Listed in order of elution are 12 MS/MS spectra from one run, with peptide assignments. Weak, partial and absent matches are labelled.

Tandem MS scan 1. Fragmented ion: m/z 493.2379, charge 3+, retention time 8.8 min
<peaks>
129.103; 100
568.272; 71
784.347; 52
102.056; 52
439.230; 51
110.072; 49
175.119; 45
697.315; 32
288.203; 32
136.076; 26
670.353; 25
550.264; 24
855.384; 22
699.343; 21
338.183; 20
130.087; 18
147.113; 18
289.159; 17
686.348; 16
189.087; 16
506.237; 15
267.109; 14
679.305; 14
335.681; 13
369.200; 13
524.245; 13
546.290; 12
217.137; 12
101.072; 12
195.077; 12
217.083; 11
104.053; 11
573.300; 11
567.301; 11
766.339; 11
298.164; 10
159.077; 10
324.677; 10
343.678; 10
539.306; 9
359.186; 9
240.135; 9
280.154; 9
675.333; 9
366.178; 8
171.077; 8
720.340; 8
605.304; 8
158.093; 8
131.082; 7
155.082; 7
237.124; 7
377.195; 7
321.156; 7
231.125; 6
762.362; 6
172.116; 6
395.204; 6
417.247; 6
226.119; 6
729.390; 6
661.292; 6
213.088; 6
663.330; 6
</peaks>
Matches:
* EKHQ[Deamidated]VASEETYR, 0.99
Mods: deamidation on Q4
Matched intensity: 55%
Bonds covered: 9 of 11
Fragment matches: 175.119 (y1); 338.183 (y2); 439.230 (y3); 568.272 (y4); 697.315 (y5); 784.347 (y6); 855.384 (y7); 395.204 (b3); 524.245 (b4); 158.093 (y1-17); 321.156 (y2-17); 550.264 (y4-18); 679.305 (y5-18); 766.339 (y6-18); 240.135 (b2-18); 377.195 (b3-18); 506.237 (b4-18); 605.304 (b5-18); 102.056 (a1); 131.082 (int AS-28); 159.077 (int AS); 189.087 (int SE-28); 217.083 (int SE); 267.109 (int HQ[Deamidated]); 366.178 (int HQ[Deamidated]V); 110.072 (imm H); 136.076 (imm Y)

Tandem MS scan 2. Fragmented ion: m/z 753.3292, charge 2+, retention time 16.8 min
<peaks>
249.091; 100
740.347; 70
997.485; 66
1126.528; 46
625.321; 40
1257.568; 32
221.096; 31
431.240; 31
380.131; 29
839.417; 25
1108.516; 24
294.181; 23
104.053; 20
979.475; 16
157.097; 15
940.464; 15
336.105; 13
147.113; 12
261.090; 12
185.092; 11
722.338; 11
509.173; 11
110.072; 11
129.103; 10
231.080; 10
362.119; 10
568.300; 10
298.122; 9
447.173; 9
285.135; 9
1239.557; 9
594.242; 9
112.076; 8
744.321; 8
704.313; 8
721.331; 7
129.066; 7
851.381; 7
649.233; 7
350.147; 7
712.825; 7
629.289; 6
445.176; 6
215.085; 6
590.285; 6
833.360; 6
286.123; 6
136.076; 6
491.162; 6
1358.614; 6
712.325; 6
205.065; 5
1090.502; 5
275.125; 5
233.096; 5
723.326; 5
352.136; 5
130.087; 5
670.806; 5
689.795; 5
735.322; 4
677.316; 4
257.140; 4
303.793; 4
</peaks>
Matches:
* M[Oxidation]TMEGTVN[Deamidated]GHHFK, 0.99
Mods: oxidation on M1 and deamidation on N8
Matched intensity: 83%
Bonds covered: 12 of 12
Fragment matches: 147.113 (y1); 294.181 (y2); 431.240 (y3); 568.300 (y4); 625.321 (y5); 740.347 (y6); 839.417 (y7); 940.464 (y8); 997.485 (y9); 1126.528 (y10); 1257.568 (y11); 629.289 (y11^2); 1358.614 (y12); 249.091 (b2); 380.131 (b3); 509.173 (b4); 129.103 (y1-18); 130.087 (y1-17); 723.326 (y6-17); 979.475 (y9-18); 1108.516 (y10-18); 1239.557 (y11-18); 670.806 (y12-18^2); 185.092 (b2-64); 231.080 (b2-18); 362.119 (b3-18); 445.176 (b4-64); 491.162 (b4-18); 649.233 (b6-18); 221.096 (a2); 352.136 (a3); 721.331 (precursor-64^2); 744.321 (precursor-18^2); 215.085 (int TM-18); 233.096 (int TM); 257.140 (int HF-28); 261.090 (int ME); 275.125 (int HH); 285.135 (int HF); 447.173 (int N[Deamidated]GHH); 104.053 (imm M); 110.072 (imm H)

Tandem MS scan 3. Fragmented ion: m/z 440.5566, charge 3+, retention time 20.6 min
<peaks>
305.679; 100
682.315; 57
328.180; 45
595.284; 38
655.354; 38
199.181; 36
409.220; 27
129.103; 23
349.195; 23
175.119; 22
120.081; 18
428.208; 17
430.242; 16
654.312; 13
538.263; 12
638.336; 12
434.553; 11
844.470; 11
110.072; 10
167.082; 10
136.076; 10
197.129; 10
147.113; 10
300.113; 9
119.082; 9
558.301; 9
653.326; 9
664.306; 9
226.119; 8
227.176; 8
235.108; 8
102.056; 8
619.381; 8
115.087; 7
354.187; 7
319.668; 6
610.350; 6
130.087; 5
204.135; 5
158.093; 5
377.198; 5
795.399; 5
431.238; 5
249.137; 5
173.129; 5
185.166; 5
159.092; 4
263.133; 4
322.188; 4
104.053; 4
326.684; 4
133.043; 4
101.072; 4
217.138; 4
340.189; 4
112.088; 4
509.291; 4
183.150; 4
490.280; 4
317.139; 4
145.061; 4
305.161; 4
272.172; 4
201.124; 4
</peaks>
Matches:
* C[Pyro-carbamidomethyl]RKPLSGESFR, 0.75
Fragment matches: 175.119 (y1); 322.188 (y2); 409.220 (y3); 538.263 (y4); 595.284 (y5); 682.315 (y6); 795.399 (y7); 300.113 (b2); 428.208 (b3); 263.133 (b4^2); 158.093 (y1-17); 305.161 (y2-17); 664.306 (y6-18); 354.187 (b6-18^2); 434.553 (precursor-18^3); 102.056 (imm E); 112.088 (imm R-17); 120.081 (imm F)

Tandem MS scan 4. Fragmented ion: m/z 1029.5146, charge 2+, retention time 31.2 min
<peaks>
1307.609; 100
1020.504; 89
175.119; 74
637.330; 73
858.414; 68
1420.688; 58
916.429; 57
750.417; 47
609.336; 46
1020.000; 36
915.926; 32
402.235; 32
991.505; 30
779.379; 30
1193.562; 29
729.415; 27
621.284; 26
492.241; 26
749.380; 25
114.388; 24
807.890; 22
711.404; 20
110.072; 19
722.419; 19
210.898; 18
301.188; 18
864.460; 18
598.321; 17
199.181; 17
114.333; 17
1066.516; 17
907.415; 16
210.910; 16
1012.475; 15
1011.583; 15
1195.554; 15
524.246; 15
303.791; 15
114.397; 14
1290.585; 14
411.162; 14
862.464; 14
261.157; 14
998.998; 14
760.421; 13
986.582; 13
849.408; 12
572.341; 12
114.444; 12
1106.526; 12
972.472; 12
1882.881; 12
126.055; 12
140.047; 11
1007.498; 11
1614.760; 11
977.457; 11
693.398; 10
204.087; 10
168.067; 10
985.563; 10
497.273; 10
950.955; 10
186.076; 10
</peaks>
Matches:
* LIDTGHINSDEIKETTDR as its M+1 isotope, 0.99
Mods: none
Matched intensity: 70%
Bonds covered: 15 of 17
Fragment matches: 175.119 (y1); 492.241 (y4); 621.284 (y5); 749.380 (y6); 862.464 (y7); 991.505 (y8); 1106.526 (y9); 1193.562 (y10); 1307.609 (y11); 1420.688 (y12); 779.379 (y13^2); 1614.760 (y14); 807.890 (y14^2); 858.414 (y15^2); 915.926 (y16^2); 972.472 (y17^2); 637.330 (b6); 750.417 (b7); 864.460 (b8); 1066.516 (b10); 1195.554 (b11); 1290.585 (y11-17); 849.408 (y15-18^2); 907.415 (y16-17^2); 199.181 (a2); 609.336 (a6); 722.419 (a7); 1020.000 (precursor-18^2); 1020.504 (precursor-17^2); 411.162 (int DTGH); 110.072 (imm H); 916.429 (y16^2 isotope)

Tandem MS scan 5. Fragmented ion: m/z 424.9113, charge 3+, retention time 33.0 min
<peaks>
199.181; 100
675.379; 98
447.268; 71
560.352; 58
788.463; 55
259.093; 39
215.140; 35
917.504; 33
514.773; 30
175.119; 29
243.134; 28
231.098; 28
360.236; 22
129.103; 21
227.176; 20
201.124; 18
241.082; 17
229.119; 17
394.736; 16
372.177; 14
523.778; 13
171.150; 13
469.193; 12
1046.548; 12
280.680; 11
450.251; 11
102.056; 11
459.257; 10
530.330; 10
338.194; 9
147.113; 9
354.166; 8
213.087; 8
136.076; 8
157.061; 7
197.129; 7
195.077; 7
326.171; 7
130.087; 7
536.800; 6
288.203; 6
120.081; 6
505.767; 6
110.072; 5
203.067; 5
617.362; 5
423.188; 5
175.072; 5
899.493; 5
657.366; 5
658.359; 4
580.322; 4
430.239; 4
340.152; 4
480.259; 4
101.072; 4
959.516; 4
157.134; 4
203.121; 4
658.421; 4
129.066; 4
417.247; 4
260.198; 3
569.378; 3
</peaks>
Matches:
* LLEEQE[Methyl]LTRK, 0.50
* LLEEQELTR[Methyl]K, 0.35
Localization is not certain.
Fragment matches (top candidate): 147.113 (y1); 788.463 (y6); 394.736 (y6^2); 917.504 (y7); 459.257 (y7^2); 1046.548 (y8); 523.778 (y8^2); 580.322 (y9^2); 227.176 (b2); 129.103 (y1-18); 130.087 (y1-17); 899.493 (y7-18); 450.251 (y7-18^2); 514.773 (y8-18^2); 199.181 (a2); 354.166 (int LEE-18); 372.177 (int LEE); 101.072 (imm Q); 102.056 (imm E)

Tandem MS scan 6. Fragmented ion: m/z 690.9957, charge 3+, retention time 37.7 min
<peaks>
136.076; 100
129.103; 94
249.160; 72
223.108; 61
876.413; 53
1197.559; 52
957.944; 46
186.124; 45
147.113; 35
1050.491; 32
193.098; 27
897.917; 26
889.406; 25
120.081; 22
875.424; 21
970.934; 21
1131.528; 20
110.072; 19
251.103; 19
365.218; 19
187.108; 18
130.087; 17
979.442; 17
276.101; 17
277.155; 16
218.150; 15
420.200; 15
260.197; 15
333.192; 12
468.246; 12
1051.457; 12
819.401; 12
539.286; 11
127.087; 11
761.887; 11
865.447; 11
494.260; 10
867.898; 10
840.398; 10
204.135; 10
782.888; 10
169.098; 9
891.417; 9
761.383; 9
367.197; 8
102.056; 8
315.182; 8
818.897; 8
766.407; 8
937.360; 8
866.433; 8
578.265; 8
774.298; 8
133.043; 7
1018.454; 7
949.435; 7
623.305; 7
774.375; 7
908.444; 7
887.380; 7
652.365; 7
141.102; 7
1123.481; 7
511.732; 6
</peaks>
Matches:
* IYDDDRSNALNK[Carbamidomethyl]DEFAK, 0.70
Fragment matches: 147.113 (y1); 218.150 (y2); 365.218 (y3); 494.260 (y4); 908.444 (y7); 782.888 (y13^2); 840.398 (y14^2); 897.917 (y15^2); 979.442 (y16^2); 277.155 (b2); 129.103 (y1-18); 130.087 (y1-17); 891.417 (y7-17); 774.375 (y13-17^2); 889.406 (y15-17^2); 970.934 (y16-17^2); 249.160 (a2); 102.056 (imm E); 120.081 (imm F); 136.076 (imm Y)

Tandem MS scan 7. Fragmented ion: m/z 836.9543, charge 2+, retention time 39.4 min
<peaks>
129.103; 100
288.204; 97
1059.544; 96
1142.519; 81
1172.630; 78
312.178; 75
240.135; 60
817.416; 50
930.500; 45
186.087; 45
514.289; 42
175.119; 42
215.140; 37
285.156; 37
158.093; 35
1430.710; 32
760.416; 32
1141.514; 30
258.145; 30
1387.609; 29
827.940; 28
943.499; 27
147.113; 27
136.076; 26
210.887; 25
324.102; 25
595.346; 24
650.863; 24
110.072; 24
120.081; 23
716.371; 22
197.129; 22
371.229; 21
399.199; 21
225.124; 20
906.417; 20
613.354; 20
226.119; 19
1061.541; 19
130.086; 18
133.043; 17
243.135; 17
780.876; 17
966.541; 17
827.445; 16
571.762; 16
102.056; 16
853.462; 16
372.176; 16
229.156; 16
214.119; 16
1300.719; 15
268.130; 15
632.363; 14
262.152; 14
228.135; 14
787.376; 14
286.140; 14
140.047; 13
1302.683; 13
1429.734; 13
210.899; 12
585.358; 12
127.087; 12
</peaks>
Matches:
* EIEKLELTQNADLR as its M+1 isotope, 0.99
Mods: none
Matched intensity: 39%
Bonds covered: 9 of 13
Fragment matches: 175.119 (y1); 288.204 (y2); 716.371 (y6); 817.416 (y7); 930.500 (y8); 1059.544 (y9); 1172.630 (y10); 1300.719 (y11); 650.863 (y11^2); 243.135 (b2); 372.176 (b3); 613.354 (b5); 158.093 (y1-17); 225.124 (b2-18); 595.346 (b5-18); 102.056 (a1); 215.140 (a2); 585.358 (a5); 827.445 (precursor-18^2); 827.940 (precursor-17^2); 371.229 (int IEK)

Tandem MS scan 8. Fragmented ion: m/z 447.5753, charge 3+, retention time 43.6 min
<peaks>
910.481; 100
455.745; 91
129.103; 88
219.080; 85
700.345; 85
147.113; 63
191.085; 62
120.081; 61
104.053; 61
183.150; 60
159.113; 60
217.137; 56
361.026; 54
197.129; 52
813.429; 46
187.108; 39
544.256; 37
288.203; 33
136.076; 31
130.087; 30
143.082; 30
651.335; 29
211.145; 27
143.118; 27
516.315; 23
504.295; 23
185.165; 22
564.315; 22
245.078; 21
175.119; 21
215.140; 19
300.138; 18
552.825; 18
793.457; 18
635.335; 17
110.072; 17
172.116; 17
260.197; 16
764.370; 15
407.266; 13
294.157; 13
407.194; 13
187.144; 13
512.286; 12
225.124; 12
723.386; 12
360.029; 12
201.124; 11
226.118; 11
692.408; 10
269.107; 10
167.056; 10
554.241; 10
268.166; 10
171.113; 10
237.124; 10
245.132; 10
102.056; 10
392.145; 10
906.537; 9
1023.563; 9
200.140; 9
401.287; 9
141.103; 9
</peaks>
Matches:
* VSMLPLGVHMEK, 0.99
Mods: none
Matched intensity: 45%
Bonds covered: 8 of 11
Fragment matches: 147.113 (y1); 407.194 (y3); 544.256 (y4); 700.345 (y6); 813.429 (y7); 910.481 (y8); 455.745 (y8^2); 1023.563 (y9); 512.286 (y9^2); 187.108 (b2); 129.103 (y1-18); 130.087 (y1-17); 300.138 (b3-18); 159.113 (a2); 268.166 (int PLG); 294.157 (int GVH); 504.295 (int PLGVH); 635.335 (int PLGVHM); 102.056 (imm E); 104.053 (imm M); 110.072 (imm H)

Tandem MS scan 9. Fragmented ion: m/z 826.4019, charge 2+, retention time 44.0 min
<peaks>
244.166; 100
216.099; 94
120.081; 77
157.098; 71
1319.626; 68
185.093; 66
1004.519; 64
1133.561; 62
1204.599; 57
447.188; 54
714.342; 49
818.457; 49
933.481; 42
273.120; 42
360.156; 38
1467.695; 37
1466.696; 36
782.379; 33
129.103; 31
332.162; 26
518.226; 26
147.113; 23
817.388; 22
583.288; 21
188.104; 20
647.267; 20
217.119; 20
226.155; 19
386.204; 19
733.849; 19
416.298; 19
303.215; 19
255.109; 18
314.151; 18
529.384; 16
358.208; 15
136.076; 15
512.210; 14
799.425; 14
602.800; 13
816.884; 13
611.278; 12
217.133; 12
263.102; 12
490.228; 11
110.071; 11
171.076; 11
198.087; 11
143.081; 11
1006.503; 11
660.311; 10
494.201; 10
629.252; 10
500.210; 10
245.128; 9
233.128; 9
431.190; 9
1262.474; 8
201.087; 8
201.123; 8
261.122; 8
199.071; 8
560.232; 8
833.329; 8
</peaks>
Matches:
* SPFDAEADC[Carbamidomethyl]ELLRK as its M+1 isotope, 0.90
Mods: carbamidomethylation on C9
Matched intensity: 66%
Bonds covered: 12 of 13
Fragment matches: 147.113 (y1); 303.215 (y2); 416.298 (y3); 529.384 (y4); 818.457 (y6); 933.481 (y7); 1004.519 (y8); 1133.561 (y9); 1204.599 (y10); 602.800 (y10^2); 1319.626 (y11); 660.311 (y11^2); 1466.696 (y12); 733.849 (y12^2); 782.379 (y13^2); 185.093 (b2); 332.162 (b3); 447.188 (b4); 518.226 (b5); 647.267 (b6); 833.329 (b8); 129.103 (y1-18); 314.151 (b3-18); 500.210 (b5-18); 629.252 (b6-18); 157.098 (a2); 490.228 (a5); 816.884 (precursor-18^2); 817.388 (precursor-17^2); 201.087 (int AE); 217.133 (int PF-28); 245.128 (int PF); 263.102 (int FD); 360.156 (int PFD); 431.190 (int PFDA); 560.232 (int PFDAE); 120.081 (imm F); 1467.695 (y12 isotope)

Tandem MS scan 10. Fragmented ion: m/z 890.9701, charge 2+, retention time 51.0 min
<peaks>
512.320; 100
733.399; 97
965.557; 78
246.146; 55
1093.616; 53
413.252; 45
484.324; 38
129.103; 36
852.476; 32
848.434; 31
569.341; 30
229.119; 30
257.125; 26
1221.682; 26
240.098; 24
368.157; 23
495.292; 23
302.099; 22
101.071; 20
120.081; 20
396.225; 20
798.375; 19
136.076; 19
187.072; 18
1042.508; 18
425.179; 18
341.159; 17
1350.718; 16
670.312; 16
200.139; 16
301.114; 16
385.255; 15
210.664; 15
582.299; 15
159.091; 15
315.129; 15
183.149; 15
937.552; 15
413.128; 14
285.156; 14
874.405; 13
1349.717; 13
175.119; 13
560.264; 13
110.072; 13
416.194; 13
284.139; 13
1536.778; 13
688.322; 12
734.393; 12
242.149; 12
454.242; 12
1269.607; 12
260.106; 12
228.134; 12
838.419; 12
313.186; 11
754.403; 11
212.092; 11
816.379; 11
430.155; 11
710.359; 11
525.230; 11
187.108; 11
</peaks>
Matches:
* KANVVGPWIQQQGENL, 0.99
Mods: none
Matched intensity: 62%
Bonds covered: 10 of 15
Fragment matches: 246.146 (y2); 560.264 (y5); 688.322 (y6); 816.379 (y7); 1269.607 (y11); 200.139 (b2); 413.252 (b4); 512.320 (b5); 569.341 (b6); 852.476 (b8); 965.557 (b9); 1093.616 (b10); 1221.682 (b11); 1349.717 (b12); 228.134 (y2-18); 229.119 (y2-17); 670.312 (y6-18); 798.375 (y7-18); 396.225 (b4-17); 495.292 (b5-17); 385.255 (a4); 484.324 (a5); 187.072 (int GE); 242.149 (int IQ); 257.125 (int QQ); 284.139 (int PW); 285.156 (int ANV); 301.114 (int GEN); 313.186 (int NVV); 315.129 (int QGE); 341.159 (int GPW); 454.242 (int GPWI); 101.071 (imm Q); 159.091 (imm W); 1350.718 (b12 isotope)

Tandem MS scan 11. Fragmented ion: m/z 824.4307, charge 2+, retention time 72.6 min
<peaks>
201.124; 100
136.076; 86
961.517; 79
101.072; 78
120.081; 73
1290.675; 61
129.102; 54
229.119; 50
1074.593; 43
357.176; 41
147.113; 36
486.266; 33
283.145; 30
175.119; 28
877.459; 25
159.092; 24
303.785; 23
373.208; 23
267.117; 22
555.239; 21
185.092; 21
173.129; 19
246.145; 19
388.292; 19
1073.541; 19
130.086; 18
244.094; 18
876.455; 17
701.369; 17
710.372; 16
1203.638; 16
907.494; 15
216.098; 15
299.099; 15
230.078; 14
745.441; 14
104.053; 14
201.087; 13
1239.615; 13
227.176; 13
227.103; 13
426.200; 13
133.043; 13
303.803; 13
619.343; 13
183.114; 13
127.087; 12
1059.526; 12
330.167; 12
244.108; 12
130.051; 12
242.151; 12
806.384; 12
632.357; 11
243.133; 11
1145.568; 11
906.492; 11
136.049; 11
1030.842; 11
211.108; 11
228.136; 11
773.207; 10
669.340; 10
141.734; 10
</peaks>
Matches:
* DLQSEISELEDKIK as its M+1 isotope, 0.99
Mods: none
Matched intensity: 45%
Bonds covered: 9 of 13
Fragment matches: 147.113 (y1); 388.292 (y3); 632.357 (y5); 745.441 (y6); 961.517 (y8); 1074.593 (y9); 1203.638 (y10); 1290.675 (y11); 229.119 (b2); 357.176 (b3); 129.102 (y1-18); 130.086 (y1-17); 701.369 (y12-17^2); 211.108 (b2-18); 426.200 (b4-18); 555.239 (b5-18); 201.124 (a2); 330.167 (int SEI); 101.072 (imm Q)

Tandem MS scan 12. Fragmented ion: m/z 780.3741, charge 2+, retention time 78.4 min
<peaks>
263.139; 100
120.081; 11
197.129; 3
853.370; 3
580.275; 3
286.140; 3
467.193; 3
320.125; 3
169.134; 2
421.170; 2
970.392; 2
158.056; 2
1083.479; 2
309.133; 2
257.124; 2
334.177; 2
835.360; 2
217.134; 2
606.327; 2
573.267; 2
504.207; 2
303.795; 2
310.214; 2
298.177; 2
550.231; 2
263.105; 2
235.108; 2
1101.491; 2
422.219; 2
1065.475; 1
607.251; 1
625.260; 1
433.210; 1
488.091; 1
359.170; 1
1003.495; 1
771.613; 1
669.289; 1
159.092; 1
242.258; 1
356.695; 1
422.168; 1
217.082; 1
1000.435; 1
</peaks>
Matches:
* IGDFFSADFTPVPF, 0.99
Mods: none
Matched intensity: 79%
Bonds covered: 7 of 13
Fragment matches: 263.139 (y2); 286.140 (b3); 433.210 (b4); 580.275 (b5); 853.370 (b8); 1000.435 (b9); 1101.491 (b10); 835.360 (b8-18); 1083.479 (b10-18); 169.134 (int PV-28); 197.129 (int PV); 235.108 (int FS); 263.105 (int DF); 298.177 (int TPV); 320.125 (int GDF); 421.170 (int FSAD); 467.193 (int GDFF); 120.081 (imm F)

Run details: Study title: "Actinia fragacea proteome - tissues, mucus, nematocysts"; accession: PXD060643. In terms of species, the sample is from Actinia fragacea. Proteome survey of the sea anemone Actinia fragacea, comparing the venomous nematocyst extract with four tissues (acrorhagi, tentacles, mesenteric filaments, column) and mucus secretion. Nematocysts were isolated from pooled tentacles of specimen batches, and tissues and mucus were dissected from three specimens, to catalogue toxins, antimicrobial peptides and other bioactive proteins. The sample: extract: SDT buffer protein extract, trypsin digest. The proteins had been digested by trypsin. Instrument and fragmentation method: Q Exactive HF, HCD.